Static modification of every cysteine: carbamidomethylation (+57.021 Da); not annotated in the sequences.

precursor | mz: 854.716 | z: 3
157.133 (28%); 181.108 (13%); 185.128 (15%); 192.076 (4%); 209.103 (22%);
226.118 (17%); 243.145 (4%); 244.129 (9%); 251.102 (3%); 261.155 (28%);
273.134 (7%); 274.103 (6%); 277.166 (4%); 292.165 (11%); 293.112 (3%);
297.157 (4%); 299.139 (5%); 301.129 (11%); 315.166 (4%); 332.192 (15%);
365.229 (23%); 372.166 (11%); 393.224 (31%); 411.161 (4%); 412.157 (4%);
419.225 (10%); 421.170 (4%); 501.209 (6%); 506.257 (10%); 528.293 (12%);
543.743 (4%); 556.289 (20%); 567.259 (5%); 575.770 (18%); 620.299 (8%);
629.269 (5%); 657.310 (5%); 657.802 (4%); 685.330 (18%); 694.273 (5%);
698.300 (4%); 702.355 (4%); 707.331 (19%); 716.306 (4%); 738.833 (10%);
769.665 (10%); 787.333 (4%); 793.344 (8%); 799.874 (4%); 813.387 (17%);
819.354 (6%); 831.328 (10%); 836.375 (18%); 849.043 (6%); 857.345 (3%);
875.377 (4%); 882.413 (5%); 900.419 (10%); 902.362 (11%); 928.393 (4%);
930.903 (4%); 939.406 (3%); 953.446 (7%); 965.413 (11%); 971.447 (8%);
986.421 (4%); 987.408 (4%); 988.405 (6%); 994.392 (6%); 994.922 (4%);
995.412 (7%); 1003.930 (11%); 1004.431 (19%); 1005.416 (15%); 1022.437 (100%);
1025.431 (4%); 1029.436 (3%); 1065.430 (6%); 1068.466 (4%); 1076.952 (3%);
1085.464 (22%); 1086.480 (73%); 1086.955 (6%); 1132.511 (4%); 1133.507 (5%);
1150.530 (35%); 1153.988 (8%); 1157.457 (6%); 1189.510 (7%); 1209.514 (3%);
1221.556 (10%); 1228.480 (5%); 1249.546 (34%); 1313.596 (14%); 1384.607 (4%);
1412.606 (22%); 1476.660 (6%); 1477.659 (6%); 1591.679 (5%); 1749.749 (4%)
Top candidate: AIAHYEQSADYYKGEESNSSANK (confident)
Calculated monoisotopic mass: 2561.1306 Da
Matched intensity: 86%
Bonds covered: 20 of 22
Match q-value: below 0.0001
Peak annotations:
157.133 → a2
181.108 → AH-CO internal
185.128 → b2
209.103 → AH internal
243.145 → y2-H2O
244.129 → y2-NH3
261.155 → y2
273.134 → HY-CO internal
274.103 → SAD internal
292.165 → YK internal
293.112 → YE internal
301.129 → HY internal
315.166 → y3-NH3
332.192 → y3
365.229 → a4
372.166 → AHY internal
393.224 → b4
419.225 → y4
421.170 → YEQ internal
501.209 → AHYE internal
506.257 → y5
528.293 → a5
543.743 → b10++
556.289 → b5
567.259 → y11-NH3++
575.770 → y11++
620.299 → y6
685.330 → b6
698.300 → b12-NH3++
707.331 → y7
738.833 → y13++
769.665 → y20+++
787.333 → y14-H2O++
793.344 → y21+++
813.387 → b7
819.354 → y8-NH3
836.375 → y8
849.043 → precursor-NH3+++
875.377 → y16++
882.413 → b8-H2O
900.419 → b8
930.903 → y17-NH3++
939.406 → y17++
953.446 → b9-H2O
965.413 → y9
971.447 → b9
994.922 → y18-H2O++
995.412 → y18-NH3++
1003.930 → y18++
1004.431 → y10-H2O
1005.416 → y10-NH3
1022.437 → y10
1068.466 → b10-H2O
1076.952 → y19-NH3++
1085.464 → y19++
1086.480 → b10
1132.511 → y11-H2O
1133.507 → y11-NH3
1150.530 → y11
1153.988 → y20++
1189.510 → y21++
1221.556 → a11
1249.546 → b11
1313.596 → y12
1384.607 → a12
1412.606 → b12
1476.660 → y13
1477.659 → y13 M+1
1591.679 → y14
1749.749 → y16

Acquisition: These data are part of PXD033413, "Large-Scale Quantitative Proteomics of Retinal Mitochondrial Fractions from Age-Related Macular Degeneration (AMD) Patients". The sample was taken from Homo sapiens. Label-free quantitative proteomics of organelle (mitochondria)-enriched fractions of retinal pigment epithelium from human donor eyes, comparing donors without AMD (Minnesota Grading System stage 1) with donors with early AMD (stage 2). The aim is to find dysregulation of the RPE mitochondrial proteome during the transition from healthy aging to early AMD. Recorded for this sample: material: retinal pigment epithelium, organelle-enriched fraction; clinical group: early AMD (Minnesota Grading System stage 2). Protein digestion was performed with trypsin. Acquisition instrument: Orbitrap Fusion Lumos.